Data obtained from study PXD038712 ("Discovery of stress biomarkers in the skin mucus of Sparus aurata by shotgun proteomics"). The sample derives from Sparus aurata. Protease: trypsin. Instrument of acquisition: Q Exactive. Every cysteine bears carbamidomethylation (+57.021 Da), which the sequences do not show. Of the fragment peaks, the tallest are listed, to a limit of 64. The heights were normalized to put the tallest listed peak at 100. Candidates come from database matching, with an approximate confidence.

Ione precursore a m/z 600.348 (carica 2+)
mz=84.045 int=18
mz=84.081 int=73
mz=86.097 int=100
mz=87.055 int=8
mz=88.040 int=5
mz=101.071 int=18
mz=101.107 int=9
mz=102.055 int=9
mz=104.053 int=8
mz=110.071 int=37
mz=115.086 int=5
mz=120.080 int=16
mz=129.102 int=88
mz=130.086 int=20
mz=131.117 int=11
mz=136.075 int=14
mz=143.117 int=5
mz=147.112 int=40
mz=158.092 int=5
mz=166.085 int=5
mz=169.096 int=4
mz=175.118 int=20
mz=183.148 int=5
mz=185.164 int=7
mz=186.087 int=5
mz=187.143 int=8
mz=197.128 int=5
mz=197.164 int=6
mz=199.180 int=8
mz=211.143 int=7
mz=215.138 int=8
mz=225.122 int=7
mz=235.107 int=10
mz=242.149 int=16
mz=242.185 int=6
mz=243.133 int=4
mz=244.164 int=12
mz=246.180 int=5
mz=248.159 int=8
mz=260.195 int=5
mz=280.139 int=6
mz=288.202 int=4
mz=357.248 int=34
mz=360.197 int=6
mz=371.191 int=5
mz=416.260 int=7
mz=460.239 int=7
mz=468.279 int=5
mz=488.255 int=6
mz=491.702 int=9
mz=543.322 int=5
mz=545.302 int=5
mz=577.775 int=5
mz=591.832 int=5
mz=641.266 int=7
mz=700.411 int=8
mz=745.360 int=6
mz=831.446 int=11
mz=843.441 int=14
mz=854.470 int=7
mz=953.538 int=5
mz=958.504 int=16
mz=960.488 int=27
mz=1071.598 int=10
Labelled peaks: 147.112 is y1, 260.195 is y2, 357.248 is y3, 958.504 is y8, 242.185 is b2, 843.441 is b7, 129.102 is y1-H2O, 130.086 is y1-NH3, 468.279 is y4-H2O, 101.107 is a1, 591.832 is parent-NH3++, 84.045 is imm. E-H2O, 84.081 is imm. K-NH3, 86.097 is imm. L/I, 102.055 is imm. E
Match: KLEETLEPLK
Estimated confidence: 99%
Next best: n/a
Modified residues: none; Molecular formula: C54H94N12O18; Explained intensity: 51%; Bonds covered: 4 of 9; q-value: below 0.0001; Precursor neutral mass: 1198.681 Da
Probable co-eluting peptide: LQEMVLQGQR (2+, m/z 601.32): 175.118 is y1, 242.149 is b2, 360.197 is y3, 371.191 is b3, 488.255 is y4, 700.411 is y6, 831.446 is y7, 960.488 is y8